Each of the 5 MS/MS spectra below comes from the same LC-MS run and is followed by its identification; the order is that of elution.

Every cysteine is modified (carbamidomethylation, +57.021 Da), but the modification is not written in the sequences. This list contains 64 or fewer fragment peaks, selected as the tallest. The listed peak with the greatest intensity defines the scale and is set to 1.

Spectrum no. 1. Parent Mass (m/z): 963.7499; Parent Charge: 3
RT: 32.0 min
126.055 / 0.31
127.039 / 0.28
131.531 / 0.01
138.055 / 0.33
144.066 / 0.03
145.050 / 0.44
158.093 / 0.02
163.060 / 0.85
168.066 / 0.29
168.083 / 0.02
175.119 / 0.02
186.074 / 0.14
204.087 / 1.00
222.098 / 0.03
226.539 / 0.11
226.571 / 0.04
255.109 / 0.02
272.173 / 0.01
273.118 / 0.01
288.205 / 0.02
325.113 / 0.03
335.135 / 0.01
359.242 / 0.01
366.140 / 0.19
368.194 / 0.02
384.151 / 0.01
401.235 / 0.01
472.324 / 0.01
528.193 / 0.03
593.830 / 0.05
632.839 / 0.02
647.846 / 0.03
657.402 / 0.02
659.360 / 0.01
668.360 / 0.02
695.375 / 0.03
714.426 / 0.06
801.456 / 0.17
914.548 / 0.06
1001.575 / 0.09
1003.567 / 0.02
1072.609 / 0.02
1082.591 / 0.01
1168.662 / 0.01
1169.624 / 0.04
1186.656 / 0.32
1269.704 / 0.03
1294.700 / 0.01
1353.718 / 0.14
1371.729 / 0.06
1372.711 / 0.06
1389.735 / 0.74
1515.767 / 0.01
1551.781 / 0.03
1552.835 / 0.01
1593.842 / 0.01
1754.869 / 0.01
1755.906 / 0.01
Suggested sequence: N[Glycan:HexNAc2Hex8]ASISGGQLALR
Probability correct: 90%
Could also be: none found
Observed mass: 2888.228 Da
Order not shown by the fragments: G7-Q8
Peak identities:
ion	m/z
y1+	175.119
y2+	288.205
y3+	359.242
y4+	472.324
y6+	657.402
y7+	714.426
y8+	801.456
y8++	401.235
y9+	914.548
y10+	1001.575
y11+	1072.609
b3+	273.118
b3-H2O+	255.109
b4-H2O+	368.194
a2+	158.093
ox HexNAc fragment	138.055
ox HexNAc fragment	144.066
ox HexNAc-2H2O	168.066
ox HexNAc-H2O	186.074
ox HexNAc	204.087
ox HexHexNAc	366.140
ox Hex2HexNAc	528.193
Y0++	593.830
Y1++	695.375
Y0+	1186.656
Y1+	1389.735
Y3+	1754.869

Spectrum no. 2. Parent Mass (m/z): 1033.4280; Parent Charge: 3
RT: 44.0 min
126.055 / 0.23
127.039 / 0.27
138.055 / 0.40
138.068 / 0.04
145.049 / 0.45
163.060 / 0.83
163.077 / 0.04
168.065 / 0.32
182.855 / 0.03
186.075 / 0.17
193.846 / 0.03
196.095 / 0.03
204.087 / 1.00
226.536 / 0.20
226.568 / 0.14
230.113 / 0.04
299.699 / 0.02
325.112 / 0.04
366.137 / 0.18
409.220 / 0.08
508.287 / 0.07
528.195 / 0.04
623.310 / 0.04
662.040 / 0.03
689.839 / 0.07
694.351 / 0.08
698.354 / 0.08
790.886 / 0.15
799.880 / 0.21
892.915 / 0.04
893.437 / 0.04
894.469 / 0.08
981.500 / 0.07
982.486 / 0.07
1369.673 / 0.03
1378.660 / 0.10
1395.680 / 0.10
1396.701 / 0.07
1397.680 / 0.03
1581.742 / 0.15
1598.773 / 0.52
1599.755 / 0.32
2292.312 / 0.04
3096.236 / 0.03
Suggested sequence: QTN[Glycan:HexNAc2Hex8]ASSLADVSFR
Probability correct: 90%
Could also be: none found
Observed mass: 3097.262 Da
Order not shown by the fragments: Q1-T2, N3-A4, S6-L7, S11-R13
Peak identities:
ion	m/z
y3+	409.220
y4+	508.287
y5+	623.310
y6+	694.351
y8+	894.469
y9+	981.500
b2+	230.113
ox HexNAc fragment	138.055
ox HexNAc-2H2O	168.065
ox HexNAc-H2O	186.075
ox HexNAc	204.087
ox HexHexNAc	366.137
ox Hex2HexNAc	528.195
Y1++	799.880
Y0+	1395.680
Y1+	1598.773

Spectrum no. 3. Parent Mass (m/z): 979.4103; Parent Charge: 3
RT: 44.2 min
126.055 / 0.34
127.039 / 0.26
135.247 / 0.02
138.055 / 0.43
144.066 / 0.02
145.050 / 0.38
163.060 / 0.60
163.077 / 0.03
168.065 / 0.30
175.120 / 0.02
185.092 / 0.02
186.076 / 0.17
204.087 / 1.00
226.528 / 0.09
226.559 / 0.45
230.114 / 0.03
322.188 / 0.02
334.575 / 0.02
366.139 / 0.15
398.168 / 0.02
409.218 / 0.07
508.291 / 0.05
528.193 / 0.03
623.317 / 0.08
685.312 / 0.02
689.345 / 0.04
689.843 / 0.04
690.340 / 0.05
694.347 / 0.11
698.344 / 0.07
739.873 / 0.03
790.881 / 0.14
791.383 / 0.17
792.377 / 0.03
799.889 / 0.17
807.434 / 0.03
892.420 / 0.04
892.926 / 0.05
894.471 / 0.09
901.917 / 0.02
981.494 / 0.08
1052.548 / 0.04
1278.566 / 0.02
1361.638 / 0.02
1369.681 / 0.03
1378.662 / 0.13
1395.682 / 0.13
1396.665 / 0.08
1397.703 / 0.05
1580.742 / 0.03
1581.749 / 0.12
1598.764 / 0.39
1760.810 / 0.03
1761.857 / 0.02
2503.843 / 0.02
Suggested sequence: QTN[Glycan:HexNAc2Hex7]ASSLADVSFR
Probability correct: 90%
Could also be: none found
Observed mass: 2935.209 Da
Order not shown by the fragments: Q1-T2
Peak identities:
ion	m/z
y1+	175.120
y2+	322.188
y3+	409.218
y4+	508.291
y5+	623.317
y6+	694.347
y7+	807.434
y8+	894.471
y9+	981.494
y10+	1052.548
b2+	230.114
b4-NH3+	398.168
b7-NH3+	685.312
ox HexNAc fragment	138.055
ox HexNAc fragment	144.066
ox HexNAc-2H2O	168.065
ox HexNAc-H2O	186.076
ox HexNAc	204.087
ox HexHexNAc	366.139
ox Hex2HexNAc	528.193
Y0++	698.344
Y1++	799.889
Y0+	1395.682
Y1+	1598.764

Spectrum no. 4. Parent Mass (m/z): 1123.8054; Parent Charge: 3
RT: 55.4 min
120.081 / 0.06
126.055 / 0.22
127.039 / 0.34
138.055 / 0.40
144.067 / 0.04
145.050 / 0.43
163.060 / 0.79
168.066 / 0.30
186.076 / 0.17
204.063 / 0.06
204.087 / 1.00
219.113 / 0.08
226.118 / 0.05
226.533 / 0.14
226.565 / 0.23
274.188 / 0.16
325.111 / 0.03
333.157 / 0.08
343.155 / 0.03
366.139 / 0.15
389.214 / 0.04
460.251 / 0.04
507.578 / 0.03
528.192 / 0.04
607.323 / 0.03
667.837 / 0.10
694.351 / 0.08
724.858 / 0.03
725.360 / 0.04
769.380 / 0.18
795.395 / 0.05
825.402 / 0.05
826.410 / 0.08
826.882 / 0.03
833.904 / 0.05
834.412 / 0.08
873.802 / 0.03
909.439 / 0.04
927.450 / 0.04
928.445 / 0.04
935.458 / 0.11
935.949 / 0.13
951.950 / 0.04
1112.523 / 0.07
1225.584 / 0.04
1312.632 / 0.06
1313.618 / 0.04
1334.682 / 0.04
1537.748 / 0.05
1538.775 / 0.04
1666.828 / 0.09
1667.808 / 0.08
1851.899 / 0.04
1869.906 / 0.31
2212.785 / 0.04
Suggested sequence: FANPQSLN[Glycan:HexNAc2Hex8]TSFADVR
Probability correct: 90%
Could also be: none found
Observed mass: 3368.394 Da
Order not shown by the fragments: F1-A2, P4-L7, V14-R15
Peak identities:
ion	m/z
y2+	274.188
y3+	389.214
y4+	460.251
y5+	607.323
y6+	694.351
y7+	795.395
y8+	909.439
y12+	1334.682
y12++	667.837
y13++	724.858
b2+	219.113
b3+	333.157
ox HexNAc fragment	138.055
ox HexNAc fragment	144.067
ox HexNAc-2H2O	168.066
ox HexNAc-H2O	186.076
ox HexNAc	204.087
ox HexHexNAc	366.139
ox Hex2HexNAc	528.192
Y0++	833.904
Y1++	935.458
Y0+	1666.828
Y1+	1869.906
PQ internal	226.118
immonium F	120.081
y13++ isotope	725.360
Y0++ isotope	834.412

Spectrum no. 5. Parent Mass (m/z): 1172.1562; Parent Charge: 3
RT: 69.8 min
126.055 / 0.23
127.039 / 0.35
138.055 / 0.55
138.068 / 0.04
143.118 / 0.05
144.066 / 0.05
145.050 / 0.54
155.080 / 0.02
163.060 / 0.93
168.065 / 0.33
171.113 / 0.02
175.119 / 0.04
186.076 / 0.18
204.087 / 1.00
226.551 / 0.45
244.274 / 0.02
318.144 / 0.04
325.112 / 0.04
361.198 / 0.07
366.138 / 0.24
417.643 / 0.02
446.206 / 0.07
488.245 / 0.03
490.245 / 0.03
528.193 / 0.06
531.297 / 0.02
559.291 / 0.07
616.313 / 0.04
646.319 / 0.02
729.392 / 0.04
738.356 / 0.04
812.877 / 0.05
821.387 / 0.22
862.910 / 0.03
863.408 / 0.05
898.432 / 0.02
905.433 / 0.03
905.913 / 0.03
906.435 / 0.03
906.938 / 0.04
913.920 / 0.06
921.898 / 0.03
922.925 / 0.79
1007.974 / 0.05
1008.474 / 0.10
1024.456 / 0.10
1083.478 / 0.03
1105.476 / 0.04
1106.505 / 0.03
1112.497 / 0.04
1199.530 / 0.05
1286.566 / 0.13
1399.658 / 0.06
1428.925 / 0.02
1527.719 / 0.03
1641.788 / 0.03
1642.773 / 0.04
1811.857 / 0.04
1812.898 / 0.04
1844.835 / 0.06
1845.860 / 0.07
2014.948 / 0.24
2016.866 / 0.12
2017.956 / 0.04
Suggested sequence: GIPGYQLSSGN[Glycan:HexNAc2Hex8]FTEWR
Probability correct: 90%
Could also be: none found
Observed mass: 3513.447 Da
Order not shown by the fragments: G1-I2, P3-Y5, S8-N11, F12-T13
Peak identities:
ion	m/z
y1+	175.119
y2+	361.198
y3+	490.245
y5+	738.356
y9+	1083.478
y14+	1641.788
y14++	821.387
b2+	171.113
b5+	488.245
b6+	616.313
b7+	729.392
y7-H2O++	446.206
y14-NH3++	812.877
a2+	143.118
ox HexNAc fragment	138.055
ox HexNAc fragment	144.066
ox HexNAc-2H2O	168.065
ox HexNAc-H2O	186.076
ox HexNAc	204.087
ox HexHexNAc	366.138
ox Hex2HexNAc	528.193
Y0++	906.435
Y1++	1007.974
Y0+	1811.857
Y1+	2014.948
PG internal	155.080
PGY internal	318.144
PGYQL internal	559.291
PGYQLS internal	646.319
Y0++ isotope	906.938
Y1++ isotope	1008.474

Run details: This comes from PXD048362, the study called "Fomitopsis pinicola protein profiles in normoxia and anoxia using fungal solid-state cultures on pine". The sample is from Fomitopsis pinicola. The proteins were cleaved with trypsin. Mass spectrometer used: Orbitrap Exploris 480.